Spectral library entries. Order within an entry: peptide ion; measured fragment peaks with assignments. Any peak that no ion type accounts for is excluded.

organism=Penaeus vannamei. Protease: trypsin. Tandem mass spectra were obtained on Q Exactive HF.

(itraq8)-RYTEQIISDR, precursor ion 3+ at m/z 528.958
101.0711, int 8.2 immonium Q
102.0553, int 7.6 immonium E
112.0875, int 17.6 immonium R-NH3
136.0761, int 22.7 immonium Y
158.0927, int 16.1 y1-NH3
175.1192, int 100.0 y1
231.1595, int 8.7 b1^2
377.1780, int 19.5 y3
427.7360, int 19.6 b4^2
490.2619, int 34.6 y4
491.7656, int 58.4 b5^2
522.9578, int 13.8 parent-H2O^3
523.2874, int 19.4 parent-NH3^3
548.3060, int 28.3 b6^2
603.3495, int 19.2 y5
705.8815, int 13.6 b9^2
731.4016, int 10.3 y6
854.4690, int 8.3 b4
982.5273, int 14.5 b5
Confidence: confident, 99%